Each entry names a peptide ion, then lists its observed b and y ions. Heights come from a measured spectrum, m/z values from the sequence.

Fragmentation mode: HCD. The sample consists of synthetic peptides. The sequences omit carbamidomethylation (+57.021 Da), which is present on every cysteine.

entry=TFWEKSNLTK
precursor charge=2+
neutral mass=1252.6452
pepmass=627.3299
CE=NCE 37
147.113  62.8 [y1]; 248.160  77.1 [y2];
249.123  64.1 [b2]; 345.711  2.3 [y6^2+];
361.245  18.1 [y3]; 410.232  0.8 [y7^2+];
435.203  18.7 [b3]; 475.287  32.0 [y4];
503.272  38.5 [y8^2+]; 562.320  100.0 [y5];
564.245  14.1 [b4]; 576.806  16.6 [y9^2+];
690.414  95.6 [y6]; 692.340  3.0 [b5];
779.372  6.0 [b6]; 819.457  96.9 [y7];
893.415  8.6 [b7]; 1005.536  89.1 [y8];
1152.605  1.3 [y9]
//

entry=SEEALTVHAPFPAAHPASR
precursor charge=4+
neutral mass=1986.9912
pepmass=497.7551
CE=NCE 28
175.119  3.2 [y1]; 215.624  3.5 [y4^2+];
217.082  52.6 [b2]; 284.154  7.1 [y5^2+];
319.672  1.5 [y6^2+]; 333.188  1.7 [y3];
346.124  8.6 [b3]; 350.854  1.4 [y10^3+];
403.717  35.7 [y8^2+]; 417.162  3.1 [b4];
420.220  15.6 [y12^3+]; 430.241  37.8 [y4];
453.242  8.4 [y13^3+]; 477.251  7.7 [y9^2+];
486.925  20.6 [y14^3+]; 524.620  23.2 [y15^3+];
525.778  19.7 [y10^2+]; 548.299  42.0 [y16^3+];
561.296  19.4 [y11^2+]; 567.300  9.0 [y5];
591.313  100.0 [y17^3+]; 629.826  21.1 [y12^2+];
634.327  6.6 [y18^3+]; 638.337  6.0 [y6];
679.360  6.0 [y13^2+]; 709.374  4.3 [y7];
729.884  4.0 [y14^2+]; 786.426  4.8 [y15^2+];
806.427  11.1 [y8]; 953.495  1.5 [y9];
1050.548  7.0 [y10]
//

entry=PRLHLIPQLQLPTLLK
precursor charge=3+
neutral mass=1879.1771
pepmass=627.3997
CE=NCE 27
147.113  6.9 [y1]; 260.197  2.5 [y2];
309.198  14.7 [b5^2+]; 365.740  12.5 [b6^2+];
373.281  1.8 [y3]; 414.266  2.7 [b7^2+];
478.295  12.0 [b8^2+]; 504.304  5.2 [b4];
534.837  6.9 [b9^2+]; 571.381  9.2 [y5];
575.863  100.0 [y10^2+]; 598.867  7.7 [b10^2+];
617.388  15.2 [b5]; 632.405  3.5 [y11^2+];
655.409  3.3 [b11^2+]; 684.465  8.3 [y6];
730.472  73.9 [b6]; 812.524  11.9 [y7];
867.543  3.2 [b15^2+]; 925.608  16.4 [y8];
955.584  2.0 [b8]; 1053.667  3.2 [y9];
1150.719  21.5 [y10]
//

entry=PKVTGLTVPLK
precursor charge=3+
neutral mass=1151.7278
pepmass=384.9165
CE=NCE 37
147.113  46.8 [y1]; 179.128  7.4 [y3^2+];
226.155  25.8 [b2]; 260.197  34.9 [y2];
325.223  11.4 [b3]; 357.250  100.0 [y3];
426.271  7.6 [b4]; 456.318  10.6 [y4];
483.293  7.5 [b5]; 557.366  6.3 [y5];
596.377  7.2 [b6]; 697.424  5.3 [b7]
//

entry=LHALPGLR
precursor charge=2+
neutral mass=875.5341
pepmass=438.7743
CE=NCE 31
175.119  10.7 [y1]; 251.150  58.2 [b2];
288.203  1.3 [y2]; 322.187  26.9 [b3];
345.224  1.1 [y3]; 382.232  76.9 [y7^2+];
435.271  3.0 [b4]; 442.277  31.7 [y4];
555.361  25.8 [y5]; 589.346  1.4 [b6];
626.398  100.0 [y6]; 763.457  3.2 [y7]
//

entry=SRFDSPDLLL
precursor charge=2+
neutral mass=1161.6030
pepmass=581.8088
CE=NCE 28
132.102  7.4 [y1]; 244.140  0.9 [b2];
245.186  11.3 [y2]; 345.664  0.8 [b6^2+];
403.177  3.8 [b7^2+]; 459.719  5.6 [b8^2+];
506.236  7.0 [b4]; 516.261  0.8 [b9^2+];
593.268  9.2 [b5]; 805.348  100.0 [b7];
918.432  85.1 [b8]; 1031.516  12.6 [b9]
//

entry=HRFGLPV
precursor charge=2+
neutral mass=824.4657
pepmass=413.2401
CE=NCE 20
118.086  0.1 [y1]; 215.139  100.0 [y2];
249.632  0.2 [b4^2+]; 294.167  6.9 [b2];
306.174  9.0 [b5^2+]; 328.223  1.3 [y3];
354.701  40.3 [b6^2+]; 385.245  0.1 [y4];
441.236  0.9 [b3]; 498.257  1.9 [b4];
532.313  1.7 [y5]; 611.341  73.3 [b5];
688.414  2.6 [y6]
//